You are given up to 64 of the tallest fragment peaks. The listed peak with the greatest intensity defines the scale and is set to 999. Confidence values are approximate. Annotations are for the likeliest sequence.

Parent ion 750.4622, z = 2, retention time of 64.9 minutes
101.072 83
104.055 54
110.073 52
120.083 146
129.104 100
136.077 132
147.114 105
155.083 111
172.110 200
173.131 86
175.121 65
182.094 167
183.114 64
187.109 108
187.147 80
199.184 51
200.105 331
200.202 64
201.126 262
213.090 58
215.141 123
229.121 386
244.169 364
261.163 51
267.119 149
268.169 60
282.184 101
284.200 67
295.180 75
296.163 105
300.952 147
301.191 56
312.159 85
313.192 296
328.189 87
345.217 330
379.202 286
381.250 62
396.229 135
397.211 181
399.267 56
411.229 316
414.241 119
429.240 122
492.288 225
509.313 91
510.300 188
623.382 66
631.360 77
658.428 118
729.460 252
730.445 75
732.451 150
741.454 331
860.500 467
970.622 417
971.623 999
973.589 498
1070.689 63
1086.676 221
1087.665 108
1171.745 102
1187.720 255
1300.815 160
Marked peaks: y_1 = 147.11; y_2 = 244.17; y_3 = 345.22; y_6 = 658.43; y_7 = 729.46; y_8 = 860.50; y_9 = 973.59; y_10 = 1086.68; y_11 = 1187.72; y_12 = 1300.82; b_2 = 200.11; b_3 = 313.19; b_4 = 414.24; y_1-H2O = 129.10; y_3-NH3 = 328.19; b_2-H2O = 182.09; b_3-H2O = 295.18; b_3-NH3 = 296.16; b_4-H2O = 396.23; b_4-NH3 = 397.21; b_5-H2O = 509.31; b_5-NH3 = 510.30; b_6-NH3 = 623.38; a_1 = 101.07; a_2 = 172.11; prec-H2O^2 = 741.45; internal VT-CO = 173.13; internal VT-H2O = 183.11; internal LT-CO = 187.15; internal VT = 201.13; internal LT = 215.14; internal ALTL = 399.27; imm. M = 104.06
Possible sequences:
#1 QALTLLMATLVTPK: good
Molecular formula: C68H122N16O19S
Monoisotopic mass: 1498.8793 Da
Precursor error: +20.4 ppm
Intensity explained: 55%
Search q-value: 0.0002
Observed mass: 1498.910 Da
Residues the ladder does not order: Q1-A2, T9-V11

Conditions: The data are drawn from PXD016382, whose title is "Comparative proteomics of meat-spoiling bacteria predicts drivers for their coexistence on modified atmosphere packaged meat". Experimental condition: material: bacterial cells; medium: meat simulation medium; time: exponential growth phase. The digesting enzyme was trypsin. Acquisition: HCD on Q Exactive HF-X.